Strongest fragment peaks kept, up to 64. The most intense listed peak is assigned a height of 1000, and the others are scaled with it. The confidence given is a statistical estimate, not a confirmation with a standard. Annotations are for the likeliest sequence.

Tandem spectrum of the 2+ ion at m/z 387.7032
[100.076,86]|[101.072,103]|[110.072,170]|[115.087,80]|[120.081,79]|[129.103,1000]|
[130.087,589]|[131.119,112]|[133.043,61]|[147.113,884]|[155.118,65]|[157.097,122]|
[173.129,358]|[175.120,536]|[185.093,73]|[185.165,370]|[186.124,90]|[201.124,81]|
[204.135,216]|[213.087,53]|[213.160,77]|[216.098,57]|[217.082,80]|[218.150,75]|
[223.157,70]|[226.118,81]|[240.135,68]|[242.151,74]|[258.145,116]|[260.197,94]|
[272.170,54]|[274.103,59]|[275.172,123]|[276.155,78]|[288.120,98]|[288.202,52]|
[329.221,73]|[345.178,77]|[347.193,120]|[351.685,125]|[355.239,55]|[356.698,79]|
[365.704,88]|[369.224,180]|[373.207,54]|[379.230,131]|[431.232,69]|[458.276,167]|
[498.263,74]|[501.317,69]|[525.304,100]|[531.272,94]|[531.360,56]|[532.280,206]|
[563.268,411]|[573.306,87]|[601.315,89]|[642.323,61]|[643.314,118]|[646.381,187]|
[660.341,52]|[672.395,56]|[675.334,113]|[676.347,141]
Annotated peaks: 129.103 a2+; 130.087 y1-NH3+; 147.113 y1+; 157.097 b2+; 201.124 y2-NH3+; 218.150 y2+; 347.193 y3+; 675.334 y7+
Proposed peptide: VGAEAEAK [50%]; or VGAVDADK [45%]

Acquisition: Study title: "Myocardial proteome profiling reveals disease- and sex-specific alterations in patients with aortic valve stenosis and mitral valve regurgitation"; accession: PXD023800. Species of origin: Homo sapiens. Conditions of this sample: run type: pooled QC; method: Q Exactive HF-X, label-free data-dependent acquisition, unfractionated. Digestion enzyme: trypsin. Fragmentation was carried out by HCD.